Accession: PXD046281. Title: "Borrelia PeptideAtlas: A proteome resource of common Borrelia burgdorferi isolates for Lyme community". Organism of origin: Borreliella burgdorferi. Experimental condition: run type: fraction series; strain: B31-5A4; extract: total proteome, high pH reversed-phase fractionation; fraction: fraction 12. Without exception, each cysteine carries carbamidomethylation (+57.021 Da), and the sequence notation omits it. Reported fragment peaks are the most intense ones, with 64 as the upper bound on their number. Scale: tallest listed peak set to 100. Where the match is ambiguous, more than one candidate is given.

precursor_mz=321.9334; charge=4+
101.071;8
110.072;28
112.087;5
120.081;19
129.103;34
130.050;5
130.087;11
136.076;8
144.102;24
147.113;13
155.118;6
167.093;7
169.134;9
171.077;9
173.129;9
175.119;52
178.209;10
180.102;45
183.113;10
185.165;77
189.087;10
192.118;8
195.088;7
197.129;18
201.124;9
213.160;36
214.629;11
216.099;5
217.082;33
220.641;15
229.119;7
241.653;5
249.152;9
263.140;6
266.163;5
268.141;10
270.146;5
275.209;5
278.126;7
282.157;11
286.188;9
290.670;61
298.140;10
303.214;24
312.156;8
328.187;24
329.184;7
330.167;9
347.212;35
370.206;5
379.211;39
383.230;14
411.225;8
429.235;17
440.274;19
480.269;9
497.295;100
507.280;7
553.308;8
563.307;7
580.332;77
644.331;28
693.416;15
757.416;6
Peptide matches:
* VIDTVIM(+15.99)GHKR - 99%
Modified residues: oxidation on M7
Calculated monoisotopic mass: 1283.7020 Da
Share of listed intensity explained: 64%
Bond coverage: 9 of 10
Measured neutral mass: 1283.704 Da
Residues the ladder does not order: V1-I2
Fragment assignments:
101.071;8 <none>
110.072;28 <imm H>
112.087;5 <imm R-NH3>
120.081;19 <none>
129.103;34 <none>
130.050;5 <none>
130.087;11 <none>
136.076;8 <none>
144.102;24 <none>
147.113;13 <none>
155.118;6 <none>
167.093;7 <int(GH-CO)>
169.134;9 <none>
171.077;9 <none>
173.129;9 <int(TV-CO)>
175.119;52 <y1>
178.209;10 <none>
180.102;45 <none>
183.113;10 <int(TV-H2O)>
185.165;77 <a2>
189.087;10 <int(DT-CO)>
192.118;8 <none>
195.088;7 <int(GH)>
197.129;18 <none>
201.124;9 <int(TV)>
213.160;36 <b2>
214.629;11 <none>
216.099;5 <none>
217.082;33 <int(DT)>
220.641;15 <y3++>
229.119;7 <int(ID)>
241.653;5 <none>
249.152;9 <y4++>
263.140;6 <none>
266.163;5 <int(HK)>
268.141;10 <none>
270.146;5 <none>
275.209;5 <none>
278.126;7 <none>
282.157;11 <none>
286.188;9 <y2-NH3>
290.670;61 <none>
298.140;10 <none>
303.214;24 <y2>
312.156;8 <int(IDT-H2O)>
328.187;24 <b3>
329.184;7 <none>
330.167;9 <int(IDT)>
347.212;35 <y6-CH4SO++>
370.206;5 <none>
379.211;39 <y6++>
383.230;14 <none>
411.225;8 <b4-H2O>
429.235;17 <b4>
440.274;19 <y3>
480.269;9 <y4-NH3>
497.295;100 <y4>
507.280;7 <none>
553.308;8 <none>
563.307;7 <none>
580.332;77 <y5-CH4SO>
644.331;28 <y5>
693.416;15 <y6-CH4SO>
757.416;6 <y6>